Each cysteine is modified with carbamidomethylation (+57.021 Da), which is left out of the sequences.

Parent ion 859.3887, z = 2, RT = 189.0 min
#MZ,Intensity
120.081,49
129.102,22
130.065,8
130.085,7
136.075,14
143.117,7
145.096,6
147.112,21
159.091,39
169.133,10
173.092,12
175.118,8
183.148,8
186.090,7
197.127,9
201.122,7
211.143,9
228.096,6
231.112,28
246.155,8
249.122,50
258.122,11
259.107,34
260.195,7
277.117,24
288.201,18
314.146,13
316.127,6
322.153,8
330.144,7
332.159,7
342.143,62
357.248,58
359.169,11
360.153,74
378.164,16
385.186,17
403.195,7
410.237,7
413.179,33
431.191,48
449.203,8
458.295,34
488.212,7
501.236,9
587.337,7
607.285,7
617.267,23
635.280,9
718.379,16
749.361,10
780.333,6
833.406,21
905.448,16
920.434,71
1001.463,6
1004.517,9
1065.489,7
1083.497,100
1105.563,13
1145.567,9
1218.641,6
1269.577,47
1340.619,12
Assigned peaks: 147.11 [y1 +K] | 260.20 [y2 +L] | 357.25 [y3 +P] | 458.30 [y4 +T] | 587.34 [y5 +E] | 718.38 [y6 +M] | 833.41 [y7 +D] | 920.43 [y8 +S] | 1083.50 [y9 +Y] | 1269.58 [y10 +W] | 1340.62 [y11 +A] | 277.12 [b2 +EF] | 378.16 [b3 +T] | 449.20 [b4 +A] | 635.28 [b5 +W] | 129.10 [y1-H2O] | 130.09 [y1-NH3] | 1065.49 [y9-H2O] | 259.11 [b2-H2O] | 360.15 [b3-H2O] | 431.19 [b4-H2O] | 617.27 [b5-H2O] | 780.33 [b6-H2O] | 249.12 [a2] | 607.29 [a5] | 145.10 [internal-TA-CO] | 173.09 [internal-TA] | 183.15 [internal-PL-CO] | 211.14 [internal-PL] | 258.12 [internal-AW] | 359.17 [internal-TAW] | 120.08 [F immonium] | 136.08 [Y immonium] | 159.09 [W immonium]
Candidate sequences:
#1 EFTAWYSDMETPLK | very high
Mods: none | Molecular formula: C79H112N16O25S | Calculated mass: 1716.7705 Da | Share of listed intensity explained: 71% | Cleavages seen: 12 of 13

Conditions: Sample from Homo sapiens. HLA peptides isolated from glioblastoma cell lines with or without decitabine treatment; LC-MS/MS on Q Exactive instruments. Sample conditions: material: glioblastoma cell line cells. Fragmentation: HCD.